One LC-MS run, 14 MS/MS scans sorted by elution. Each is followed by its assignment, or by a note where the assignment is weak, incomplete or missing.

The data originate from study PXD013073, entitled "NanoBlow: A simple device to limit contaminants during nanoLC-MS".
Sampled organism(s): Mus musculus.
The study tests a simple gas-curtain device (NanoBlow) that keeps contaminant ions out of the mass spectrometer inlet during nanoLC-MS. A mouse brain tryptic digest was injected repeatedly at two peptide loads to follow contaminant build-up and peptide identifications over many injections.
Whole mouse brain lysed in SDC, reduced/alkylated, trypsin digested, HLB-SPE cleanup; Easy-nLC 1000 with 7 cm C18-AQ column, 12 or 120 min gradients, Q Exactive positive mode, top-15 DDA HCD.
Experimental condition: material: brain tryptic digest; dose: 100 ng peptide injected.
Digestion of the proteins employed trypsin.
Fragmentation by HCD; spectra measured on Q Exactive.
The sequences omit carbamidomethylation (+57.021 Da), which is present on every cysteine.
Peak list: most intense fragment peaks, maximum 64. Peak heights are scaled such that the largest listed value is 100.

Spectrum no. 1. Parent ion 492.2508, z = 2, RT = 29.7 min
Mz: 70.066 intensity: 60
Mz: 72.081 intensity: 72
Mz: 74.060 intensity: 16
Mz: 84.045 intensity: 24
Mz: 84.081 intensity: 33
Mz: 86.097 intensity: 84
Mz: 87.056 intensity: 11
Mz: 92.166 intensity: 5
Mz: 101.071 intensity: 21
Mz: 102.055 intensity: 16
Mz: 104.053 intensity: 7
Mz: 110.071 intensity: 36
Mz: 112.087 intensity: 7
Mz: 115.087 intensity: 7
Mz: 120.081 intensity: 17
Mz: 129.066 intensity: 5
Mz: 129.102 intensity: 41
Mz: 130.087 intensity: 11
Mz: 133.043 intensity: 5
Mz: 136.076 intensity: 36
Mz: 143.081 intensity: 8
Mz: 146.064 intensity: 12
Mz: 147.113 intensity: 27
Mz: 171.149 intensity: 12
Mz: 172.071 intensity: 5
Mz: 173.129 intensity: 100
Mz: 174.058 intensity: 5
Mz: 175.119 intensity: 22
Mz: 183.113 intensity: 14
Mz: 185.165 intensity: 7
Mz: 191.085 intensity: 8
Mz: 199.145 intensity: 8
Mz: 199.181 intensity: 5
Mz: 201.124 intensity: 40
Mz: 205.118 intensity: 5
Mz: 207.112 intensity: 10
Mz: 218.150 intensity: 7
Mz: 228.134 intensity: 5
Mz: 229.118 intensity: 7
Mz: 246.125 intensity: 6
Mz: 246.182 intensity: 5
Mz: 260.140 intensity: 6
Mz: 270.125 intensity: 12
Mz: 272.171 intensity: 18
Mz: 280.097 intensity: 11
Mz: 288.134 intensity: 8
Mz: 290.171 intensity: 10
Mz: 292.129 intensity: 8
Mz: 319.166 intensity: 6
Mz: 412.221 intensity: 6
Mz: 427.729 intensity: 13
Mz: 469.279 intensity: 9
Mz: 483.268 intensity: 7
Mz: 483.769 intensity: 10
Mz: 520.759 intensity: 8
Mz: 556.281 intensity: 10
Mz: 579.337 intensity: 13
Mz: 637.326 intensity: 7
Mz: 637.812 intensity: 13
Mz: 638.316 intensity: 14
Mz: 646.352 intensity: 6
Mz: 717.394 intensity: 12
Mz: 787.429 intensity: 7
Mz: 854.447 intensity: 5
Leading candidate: EHAEAIASR (low)
Interpreted peaks: 175.119 y1 | 646.352 y6 | 717.394 y7 | 854.447 y8 | 427.729 y8^2+ | 102.055 a1 | 84.045 Imm-E-18 | 86.097 Imm-L/I | 110.071 Imm-H | 112.087 Imm-R-17

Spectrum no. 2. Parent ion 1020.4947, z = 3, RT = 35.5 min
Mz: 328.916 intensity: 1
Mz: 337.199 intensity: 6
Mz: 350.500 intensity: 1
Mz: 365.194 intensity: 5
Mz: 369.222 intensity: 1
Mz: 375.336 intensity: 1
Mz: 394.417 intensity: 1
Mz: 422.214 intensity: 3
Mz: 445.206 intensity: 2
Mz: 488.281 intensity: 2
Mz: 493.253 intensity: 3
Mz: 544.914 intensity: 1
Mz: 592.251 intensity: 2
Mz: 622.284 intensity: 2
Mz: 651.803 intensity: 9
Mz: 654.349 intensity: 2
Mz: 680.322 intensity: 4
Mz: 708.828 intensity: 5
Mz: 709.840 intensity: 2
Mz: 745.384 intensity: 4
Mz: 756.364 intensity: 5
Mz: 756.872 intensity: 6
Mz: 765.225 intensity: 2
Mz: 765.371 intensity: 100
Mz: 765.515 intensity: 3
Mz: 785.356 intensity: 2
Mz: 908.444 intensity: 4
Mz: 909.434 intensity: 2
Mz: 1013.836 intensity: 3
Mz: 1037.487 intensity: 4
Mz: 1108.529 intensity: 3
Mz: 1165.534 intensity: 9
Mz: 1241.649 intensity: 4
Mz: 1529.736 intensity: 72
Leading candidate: no reliable match

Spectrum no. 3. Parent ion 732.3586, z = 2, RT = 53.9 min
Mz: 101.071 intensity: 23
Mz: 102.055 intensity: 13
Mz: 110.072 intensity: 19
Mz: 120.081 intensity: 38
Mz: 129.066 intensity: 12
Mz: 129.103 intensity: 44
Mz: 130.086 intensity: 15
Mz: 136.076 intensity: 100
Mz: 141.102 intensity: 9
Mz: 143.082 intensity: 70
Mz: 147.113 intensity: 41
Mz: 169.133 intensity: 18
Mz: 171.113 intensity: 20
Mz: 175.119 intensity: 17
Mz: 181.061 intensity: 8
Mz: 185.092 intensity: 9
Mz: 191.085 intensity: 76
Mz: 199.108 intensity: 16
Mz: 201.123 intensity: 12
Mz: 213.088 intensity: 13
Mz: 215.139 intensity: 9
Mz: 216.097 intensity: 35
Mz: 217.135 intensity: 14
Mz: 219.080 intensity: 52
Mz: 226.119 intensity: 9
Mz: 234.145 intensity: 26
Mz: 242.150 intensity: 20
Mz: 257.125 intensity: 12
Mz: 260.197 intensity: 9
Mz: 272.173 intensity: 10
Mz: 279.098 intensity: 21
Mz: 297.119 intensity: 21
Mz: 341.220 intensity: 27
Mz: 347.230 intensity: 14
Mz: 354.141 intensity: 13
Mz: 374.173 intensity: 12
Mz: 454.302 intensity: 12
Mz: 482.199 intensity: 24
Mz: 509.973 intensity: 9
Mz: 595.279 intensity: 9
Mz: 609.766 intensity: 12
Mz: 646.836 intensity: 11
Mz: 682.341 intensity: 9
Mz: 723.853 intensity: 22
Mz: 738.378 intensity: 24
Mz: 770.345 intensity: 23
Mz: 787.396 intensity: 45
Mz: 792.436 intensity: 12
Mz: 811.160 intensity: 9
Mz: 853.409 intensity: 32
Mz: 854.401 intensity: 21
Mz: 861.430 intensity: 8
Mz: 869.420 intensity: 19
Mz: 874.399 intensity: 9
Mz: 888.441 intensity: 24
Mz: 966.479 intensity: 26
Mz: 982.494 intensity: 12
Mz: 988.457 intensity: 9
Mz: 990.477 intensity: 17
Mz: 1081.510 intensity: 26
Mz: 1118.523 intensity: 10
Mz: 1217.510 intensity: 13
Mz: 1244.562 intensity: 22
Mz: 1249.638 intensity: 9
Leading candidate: QGQGQ[Ammonia-loss]LVTCSGAFK (very low) or TPFQENDGDSLLK (very low) or QGQ[Ammonia-loss]GQLVTCSGAFK (very low)
Interpreted peaks (top candidate): 147.113 y1 | 770.345 y7 | 869.420 y8 | 982.494 y9 | 482.199 b5 | 595.279 b6 | 129.103 y1-18 | 130.086 y1-17 | 297.119 b3-17 | 354.141 b4-17 | 101.071 a1 | 120.081 Imm-F

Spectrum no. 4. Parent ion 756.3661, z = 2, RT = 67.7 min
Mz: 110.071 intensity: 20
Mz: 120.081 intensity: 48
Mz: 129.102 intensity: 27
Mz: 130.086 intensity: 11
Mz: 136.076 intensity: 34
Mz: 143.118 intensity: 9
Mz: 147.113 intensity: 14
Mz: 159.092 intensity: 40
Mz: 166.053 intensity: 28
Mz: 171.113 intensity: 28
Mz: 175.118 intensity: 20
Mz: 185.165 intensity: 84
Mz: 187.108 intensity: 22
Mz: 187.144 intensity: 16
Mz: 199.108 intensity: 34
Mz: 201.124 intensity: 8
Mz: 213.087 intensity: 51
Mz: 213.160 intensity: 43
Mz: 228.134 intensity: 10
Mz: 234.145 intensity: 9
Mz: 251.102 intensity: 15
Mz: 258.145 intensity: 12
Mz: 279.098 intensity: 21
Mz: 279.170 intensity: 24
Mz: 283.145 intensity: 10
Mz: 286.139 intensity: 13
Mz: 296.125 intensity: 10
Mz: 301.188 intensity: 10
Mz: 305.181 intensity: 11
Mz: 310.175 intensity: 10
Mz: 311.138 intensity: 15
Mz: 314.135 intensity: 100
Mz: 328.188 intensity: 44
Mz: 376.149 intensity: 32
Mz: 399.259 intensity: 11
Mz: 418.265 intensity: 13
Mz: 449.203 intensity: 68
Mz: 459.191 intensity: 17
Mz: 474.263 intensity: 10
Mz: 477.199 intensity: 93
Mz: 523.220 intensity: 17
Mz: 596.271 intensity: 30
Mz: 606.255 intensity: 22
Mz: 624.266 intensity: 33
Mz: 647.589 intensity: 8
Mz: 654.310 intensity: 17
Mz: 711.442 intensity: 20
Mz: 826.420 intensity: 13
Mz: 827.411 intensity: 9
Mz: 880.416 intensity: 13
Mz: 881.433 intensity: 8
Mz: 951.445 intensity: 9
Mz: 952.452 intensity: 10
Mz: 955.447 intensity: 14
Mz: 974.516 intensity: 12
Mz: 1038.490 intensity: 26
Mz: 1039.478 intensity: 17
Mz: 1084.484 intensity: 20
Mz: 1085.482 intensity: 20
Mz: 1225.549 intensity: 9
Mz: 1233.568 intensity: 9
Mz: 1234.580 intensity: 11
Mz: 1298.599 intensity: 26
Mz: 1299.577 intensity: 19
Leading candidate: LVDVEEMNYLASK selected as M+1 (very low) or LVDVEEMN[Deamidated]YLASK (very low)
Interpreted peaks (top candidate): 147.113 y1 | 234.145 y2 | 305.181 y3 | 418.265 y4 | 826.420 y7 | 955.447 y8 | 1084.484 y9 | 1298.599 y11 | 213.160 b2 | 328.188 b3 | 129.102 y1-18 | 130.086 y1-17 | 310.175 b3-18 | 185.165 a2 | 136.076 Imm-Y | 1085.482 y9 M+1

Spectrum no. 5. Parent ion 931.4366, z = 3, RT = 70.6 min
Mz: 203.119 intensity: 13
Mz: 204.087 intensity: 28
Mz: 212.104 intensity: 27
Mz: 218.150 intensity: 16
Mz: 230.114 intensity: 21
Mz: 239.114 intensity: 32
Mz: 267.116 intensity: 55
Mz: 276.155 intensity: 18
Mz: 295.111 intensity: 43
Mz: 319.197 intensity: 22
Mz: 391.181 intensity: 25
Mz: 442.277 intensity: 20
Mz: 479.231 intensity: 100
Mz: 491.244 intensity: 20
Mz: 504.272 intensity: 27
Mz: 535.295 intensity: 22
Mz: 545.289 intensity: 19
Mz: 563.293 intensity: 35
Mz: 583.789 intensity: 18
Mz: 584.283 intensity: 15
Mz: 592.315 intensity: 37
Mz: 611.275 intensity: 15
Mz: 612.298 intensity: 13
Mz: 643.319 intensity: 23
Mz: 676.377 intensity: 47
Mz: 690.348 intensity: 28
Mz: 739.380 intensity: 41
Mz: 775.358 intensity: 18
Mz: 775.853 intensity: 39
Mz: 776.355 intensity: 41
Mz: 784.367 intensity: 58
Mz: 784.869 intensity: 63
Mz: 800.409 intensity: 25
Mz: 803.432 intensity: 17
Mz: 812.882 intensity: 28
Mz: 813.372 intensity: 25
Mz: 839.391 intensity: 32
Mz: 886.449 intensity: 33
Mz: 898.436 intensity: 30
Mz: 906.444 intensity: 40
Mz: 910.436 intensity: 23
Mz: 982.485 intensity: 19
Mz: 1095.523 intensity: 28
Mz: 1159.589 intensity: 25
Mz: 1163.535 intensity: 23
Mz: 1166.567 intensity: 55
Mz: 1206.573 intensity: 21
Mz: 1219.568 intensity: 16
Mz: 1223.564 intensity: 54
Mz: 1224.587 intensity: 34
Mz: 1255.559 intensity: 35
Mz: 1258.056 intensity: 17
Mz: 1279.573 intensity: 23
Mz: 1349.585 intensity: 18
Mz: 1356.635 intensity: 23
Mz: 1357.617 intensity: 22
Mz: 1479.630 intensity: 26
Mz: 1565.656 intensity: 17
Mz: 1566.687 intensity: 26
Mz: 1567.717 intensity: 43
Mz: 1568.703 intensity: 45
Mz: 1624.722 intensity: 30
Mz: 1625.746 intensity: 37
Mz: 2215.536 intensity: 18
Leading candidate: GPVRTPESSPESPGGLESEYSCERGK (very low)
Interpreted peaks: 1357.617 y11 | 1568.703 y14 | 784.869 y14^2+ | 1224.587 b12 | 839.391 b17^2+ | 775.853 y14-18^2+ | 776.355 y14-17^2+ | 1206.573 b12-18

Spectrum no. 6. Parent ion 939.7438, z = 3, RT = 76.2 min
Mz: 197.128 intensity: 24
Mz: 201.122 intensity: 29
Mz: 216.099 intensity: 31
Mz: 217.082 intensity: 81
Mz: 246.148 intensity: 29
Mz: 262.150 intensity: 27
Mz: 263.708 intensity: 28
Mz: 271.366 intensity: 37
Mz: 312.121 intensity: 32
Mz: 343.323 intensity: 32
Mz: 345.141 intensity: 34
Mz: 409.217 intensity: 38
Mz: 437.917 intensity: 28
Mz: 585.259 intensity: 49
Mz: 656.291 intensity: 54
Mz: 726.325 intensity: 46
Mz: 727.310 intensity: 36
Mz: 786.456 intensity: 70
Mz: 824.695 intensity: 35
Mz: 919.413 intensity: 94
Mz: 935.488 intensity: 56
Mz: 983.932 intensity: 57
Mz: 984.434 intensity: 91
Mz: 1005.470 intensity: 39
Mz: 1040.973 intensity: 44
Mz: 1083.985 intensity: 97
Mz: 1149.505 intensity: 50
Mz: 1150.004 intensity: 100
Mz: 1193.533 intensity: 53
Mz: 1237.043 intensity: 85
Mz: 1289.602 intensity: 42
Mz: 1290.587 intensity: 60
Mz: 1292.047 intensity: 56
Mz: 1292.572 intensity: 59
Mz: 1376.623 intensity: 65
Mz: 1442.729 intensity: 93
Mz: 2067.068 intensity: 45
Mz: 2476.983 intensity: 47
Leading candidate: SEQSSMSIEFGQESPEHSLAMDFSR selected as M+1 (low) or SEQSSMSIEFGQ[Deamidated]ESPEHSLAMDFSR (very low)
Interpreted peaks (top candidate): 262.150 y2 | 409.217 y3 | 726.325 y6 | 1289.602 y11 | 1376.623 y12 | 919.413 y16^2+ | 983.932 y17^2+ | 1083.985 y19^2+ | 1149.505 y20^2+ | 824.695 y22^3+ | 217.082 b2 | 345.141 b3 | 1292.047 y23-17^2+ | 984.434 y17^2+ M+1 | 1150.004 y20^2+ M+1

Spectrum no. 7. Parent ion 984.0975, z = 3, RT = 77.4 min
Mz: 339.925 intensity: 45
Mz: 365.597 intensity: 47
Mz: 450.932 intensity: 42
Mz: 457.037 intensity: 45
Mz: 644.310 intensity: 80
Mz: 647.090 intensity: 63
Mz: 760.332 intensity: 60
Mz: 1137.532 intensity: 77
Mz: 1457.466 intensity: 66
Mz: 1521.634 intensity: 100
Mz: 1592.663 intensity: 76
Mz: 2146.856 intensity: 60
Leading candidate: MSAQENVPVMN[Deamidated]GVAGPDSEDYNPWADR (low) or MSAQENVPVMNGVAGPDSEDYNPWADR selected as M+1 (very low)
Interpreted peaks (top candidate): 644.310 y5 | 1521.634 y13 | 1592.663 y14 | 760.332 b7

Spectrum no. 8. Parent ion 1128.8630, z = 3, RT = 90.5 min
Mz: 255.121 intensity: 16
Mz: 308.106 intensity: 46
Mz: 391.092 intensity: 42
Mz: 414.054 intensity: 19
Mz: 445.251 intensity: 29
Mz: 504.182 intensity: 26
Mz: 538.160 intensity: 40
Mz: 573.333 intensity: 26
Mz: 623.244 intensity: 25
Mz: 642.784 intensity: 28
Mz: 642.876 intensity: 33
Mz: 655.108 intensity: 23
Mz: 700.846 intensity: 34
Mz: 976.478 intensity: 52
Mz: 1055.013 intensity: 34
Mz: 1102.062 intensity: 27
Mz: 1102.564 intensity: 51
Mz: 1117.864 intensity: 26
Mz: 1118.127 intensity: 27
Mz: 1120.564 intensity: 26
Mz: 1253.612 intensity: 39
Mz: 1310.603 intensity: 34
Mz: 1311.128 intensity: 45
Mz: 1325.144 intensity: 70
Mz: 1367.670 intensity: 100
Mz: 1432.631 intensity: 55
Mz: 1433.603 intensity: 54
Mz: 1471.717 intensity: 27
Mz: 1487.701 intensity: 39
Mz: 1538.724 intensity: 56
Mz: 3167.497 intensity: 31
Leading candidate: not identified

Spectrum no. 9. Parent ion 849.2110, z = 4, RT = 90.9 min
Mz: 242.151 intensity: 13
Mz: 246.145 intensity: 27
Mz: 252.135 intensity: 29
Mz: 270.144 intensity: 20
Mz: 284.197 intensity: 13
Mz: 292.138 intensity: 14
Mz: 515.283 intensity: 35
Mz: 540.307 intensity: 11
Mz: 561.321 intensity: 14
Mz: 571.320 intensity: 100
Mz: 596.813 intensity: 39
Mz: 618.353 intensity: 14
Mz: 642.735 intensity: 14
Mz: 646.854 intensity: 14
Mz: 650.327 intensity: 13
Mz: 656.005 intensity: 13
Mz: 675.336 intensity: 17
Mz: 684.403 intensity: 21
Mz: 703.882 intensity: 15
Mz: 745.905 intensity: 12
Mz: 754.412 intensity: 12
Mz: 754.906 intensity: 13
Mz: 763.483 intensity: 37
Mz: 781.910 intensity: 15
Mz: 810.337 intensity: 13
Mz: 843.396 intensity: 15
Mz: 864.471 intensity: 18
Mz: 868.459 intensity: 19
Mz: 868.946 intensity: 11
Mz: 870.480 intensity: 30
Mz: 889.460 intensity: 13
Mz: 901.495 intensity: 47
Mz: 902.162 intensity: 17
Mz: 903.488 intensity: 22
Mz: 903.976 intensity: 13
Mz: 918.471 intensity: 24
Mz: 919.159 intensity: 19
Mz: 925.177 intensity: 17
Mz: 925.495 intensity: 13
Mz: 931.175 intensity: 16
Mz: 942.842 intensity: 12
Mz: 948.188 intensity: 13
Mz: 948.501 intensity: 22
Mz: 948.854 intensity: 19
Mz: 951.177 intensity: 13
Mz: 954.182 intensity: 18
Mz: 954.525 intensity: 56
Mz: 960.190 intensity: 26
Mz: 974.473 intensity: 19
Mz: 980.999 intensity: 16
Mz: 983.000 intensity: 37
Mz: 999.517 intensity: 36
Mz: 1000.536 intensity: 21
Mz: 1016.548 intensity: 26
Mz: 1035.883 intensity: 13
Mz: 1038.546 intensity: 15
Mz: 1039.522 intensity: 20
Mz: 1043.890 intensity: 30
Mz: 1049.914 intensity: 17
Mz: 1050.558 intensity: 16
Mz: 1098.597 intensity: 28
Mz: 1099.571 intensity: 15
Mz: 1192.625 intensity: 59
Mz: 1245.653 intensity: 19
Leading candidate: GLLQQVPNAHKDWVCALGLVPGHPVLLSGCR selected as M+2 (low)
Interpreted peaks: 901.495 y8 | 1038.546 y9 | 1192.625 y11 | 596.813 y11^2+ | 903.488 y17^2+ | 918.471 y25^3+ | 284.197 b3 | 540.307 b5

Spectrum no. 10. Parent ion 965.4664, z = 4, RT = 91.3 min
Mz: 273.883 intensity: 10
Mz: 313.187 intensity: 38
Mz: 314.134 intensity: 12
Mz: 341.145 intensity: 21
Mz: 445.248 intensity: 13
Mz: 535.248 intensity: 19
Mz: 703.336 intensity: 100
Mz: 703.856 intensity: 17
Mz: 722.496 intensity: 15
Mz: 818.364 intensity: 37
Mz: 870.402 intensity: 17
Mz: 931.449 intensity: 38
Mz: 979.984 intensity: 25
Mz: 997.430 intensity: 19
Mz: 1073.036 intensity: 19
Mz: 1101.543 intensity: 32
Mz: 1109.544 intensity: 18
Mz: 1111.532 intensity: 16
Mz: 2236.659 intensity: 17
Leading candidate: NVVPICQPSAGVHIVMPGYYSPENM[Oxidation]GLLDPATSDGR selected as M+1 (very low) or NVVPICQPSAGVHIVM[Oxidation]PGYYSPENMGLLDPATSDGR selected as M+1 (very low) or NVVPICQPSAGVHIVMP[Oxidation]GYYSPENMGLLDPATSDGR selected as M+1 (very low) or NVVPICQPSAGVHIVM[Oxidation]PGYYSPEN[Deamidated]MGLLDPATSDGR (very low)
Interpreted peaks (top candidate): 535.248 y5 | 703.336 y7 | 818.364 y8 | 931.449 y9 | 313.187 b3 | 314.134 int. SPE | 341.145 int. PEN

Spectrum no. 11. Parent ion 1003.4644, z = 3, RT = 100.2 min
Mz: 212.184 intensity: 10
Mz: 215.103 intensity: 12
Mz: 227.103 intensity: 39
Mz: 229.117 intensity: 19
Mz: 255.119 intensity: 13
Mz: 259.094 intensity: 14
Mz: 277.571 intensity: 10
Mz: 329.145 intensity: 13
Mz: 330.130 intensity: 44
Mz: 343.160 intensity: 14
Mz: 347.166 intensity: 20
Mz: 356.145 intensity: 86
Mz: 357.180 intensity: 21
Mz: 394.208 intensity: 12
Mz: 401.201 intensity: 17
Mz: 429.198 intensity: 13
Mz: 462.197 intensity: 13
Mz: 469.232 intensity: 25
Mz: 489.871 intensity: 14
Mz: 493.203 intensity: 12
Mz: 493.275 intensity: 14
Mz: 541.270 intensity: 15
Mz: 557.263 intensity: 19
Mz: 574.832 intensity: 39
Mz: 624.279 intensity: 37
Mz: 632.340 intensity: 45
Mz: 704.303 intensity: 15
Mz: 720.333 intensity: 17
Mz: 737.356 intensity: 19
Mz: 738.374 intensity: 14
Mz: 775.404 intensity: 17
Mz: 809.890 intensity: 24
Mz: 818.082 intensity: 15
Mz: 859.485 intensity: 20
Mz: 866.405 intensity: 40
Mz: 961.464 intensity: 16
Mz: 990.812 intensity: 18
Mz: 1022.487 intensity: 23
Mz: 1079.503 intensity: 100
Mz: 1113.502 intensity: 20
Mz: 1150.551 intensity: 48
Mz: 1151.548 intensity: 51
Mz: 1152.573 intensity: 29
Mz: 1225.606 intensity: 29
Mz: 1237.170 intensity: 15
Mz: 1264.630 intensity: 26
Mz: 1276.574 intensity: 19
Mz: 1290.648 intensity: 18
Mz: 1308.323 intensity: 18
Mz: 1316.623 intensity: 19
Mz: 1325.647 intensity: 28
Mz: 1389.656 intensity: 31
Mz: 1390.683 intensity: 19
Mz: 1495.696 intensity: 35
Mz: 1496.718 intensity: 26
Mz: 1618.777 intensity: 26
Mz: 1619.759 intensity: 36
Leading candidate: DVDVQIDQEAYLPEEIAGGVEIYNGDR selected as M+1 (low)
Interpreted peaks: 347.166 y3 | 624.279 y5 | 737.356 y6 | 866.405 y7 | 1022.487 y9 | 1079.503 y10 | 1150.551 y11 | 1618.777 y15 | 809.890 y15^2+ | 215.103 b2 | 330.130 b3 | 429.198 b4 | 557.263 b5 | 1113.502 b10 | 1276.574 b11 | 1389.656 b12 | 720.333 y6-17 | 401.201 a4 | 329.145 int. QEA | 343.160 int. DVQ | 356.145 int. PEE | 357.180 int. QID | 469.232 int. LPEE | 1151.548 y11 M+1

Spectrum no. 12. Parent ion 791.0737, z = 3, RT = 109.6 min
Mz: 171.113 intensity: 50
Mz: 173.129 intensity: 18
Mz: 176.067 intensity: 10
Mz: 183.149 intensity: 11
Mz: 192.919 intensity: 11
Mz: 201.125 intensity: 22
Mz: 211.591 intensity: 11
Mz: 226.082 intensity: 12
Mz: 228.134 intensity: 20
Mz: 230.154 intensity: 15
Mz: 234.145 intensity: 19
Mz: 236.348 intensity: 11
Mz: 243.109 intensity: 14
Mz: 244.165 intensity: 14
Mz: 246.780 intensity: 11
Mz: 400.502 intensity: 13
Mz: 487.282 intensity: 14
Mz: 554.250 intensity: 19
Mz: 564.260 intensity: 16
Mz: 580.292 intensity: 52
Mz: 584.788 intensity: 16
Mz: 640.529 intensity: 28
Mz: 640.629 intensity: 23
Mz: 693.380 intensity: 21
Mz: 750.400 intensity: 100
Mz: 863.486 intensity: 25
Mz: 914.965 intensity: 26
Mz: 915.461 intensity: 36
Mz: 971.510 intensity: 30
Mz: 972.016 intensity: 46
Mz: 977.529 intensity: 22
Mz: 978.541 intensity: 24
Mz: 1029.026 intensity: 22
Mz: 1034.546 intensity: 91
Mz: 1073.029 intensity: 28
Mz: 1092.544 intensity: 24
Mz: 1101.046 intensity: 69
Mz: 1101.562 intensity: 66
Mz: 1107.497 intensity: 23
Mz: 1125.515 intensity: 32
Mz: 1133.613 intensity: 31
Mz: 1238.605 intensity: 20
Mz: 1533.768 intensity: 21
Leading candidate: GLGSDLDSSLASLVGNLGISGTTSK + a sodium ion in place of a proton (+21.982 Da) (site open) (fairly high)
Interpreted peaks: 234.145 y2 | 580.292 y6 | 693.380 y7 | 750.400 y8 | 863.486 y9 | 977.529 y10 | 1034.546 y11 | 1133.613 y12 | 914.965 y19^2+ | 971.510 y20^2+ | 1029.026 y21^2+ | 1101.046 y23^2+ | 171.113 b2 | 228.134 b3 | 1125.515 b12 | 1238.605 b13 | 1092.544 y23-17^2+ | 1107.497 b12-18 | 173.129 int. SL-28 | 201.125 int. SL | 915.461 y19^2+ M+1 | 972.016 y20^2+ M+1 | 978.541 y10 M+1

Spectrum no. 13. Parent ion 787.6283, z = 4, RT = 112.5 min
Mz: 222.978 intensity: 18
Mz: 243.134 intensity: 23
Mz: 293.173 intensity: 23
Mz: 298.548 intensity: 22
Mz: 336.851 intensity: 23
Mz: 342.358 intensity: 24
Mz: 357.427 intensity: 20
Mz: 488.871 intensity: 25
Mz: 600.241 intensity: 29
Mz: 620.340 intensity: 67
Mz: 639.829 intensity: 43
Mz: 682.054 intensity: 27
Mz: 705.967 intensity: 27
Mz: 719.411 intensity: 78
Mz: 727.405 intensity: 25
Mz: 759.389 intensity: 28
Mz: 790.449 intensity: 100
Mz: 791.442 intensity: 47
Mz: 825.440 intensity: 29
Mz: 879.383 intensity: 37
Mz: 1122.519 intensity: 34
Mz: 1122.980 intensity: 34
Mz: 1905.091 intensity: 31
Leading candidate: GQDM[Oxidation]ETEAHQN[Deamidated]KLEEMINELAVAMTAVK (very low) or GQ[Deamidated]DM[Oxidation]ETEAHQNKLEEMINELAVAMTAVK (very low) or GQDM[Oxidation]ETEAHQ[Deamidated]NKLEEMINELAVAMTAVK (very low) or GQDM[Oxidation]ETEAHQNKLEEMINELAVAMTAVK selected as M+1 (very low)
Interpreted peaks (top candidate): 620.340 y6 | 719.411 y7 | 790.449 y8 | 879.383 b15^2+ | 705.967 b18^3+ | 1122.980 b19^2+ | 243.134 int. LE

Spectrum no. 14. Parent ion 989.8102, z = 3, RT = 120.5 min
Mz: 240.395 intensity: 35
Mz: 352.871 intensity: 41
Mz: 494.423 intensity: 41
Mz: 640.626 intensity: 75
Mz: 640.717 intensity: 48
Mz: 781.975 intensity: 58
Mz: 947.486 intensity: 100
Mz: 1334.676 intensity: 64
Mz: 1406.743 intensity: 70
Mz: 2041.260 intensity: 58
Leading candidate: TLGFDWIMMFMEEHLHPTTVTAAMR selected as M+2 (low)
Interpreted peaks: 947.486 y9 | 1334.676 y12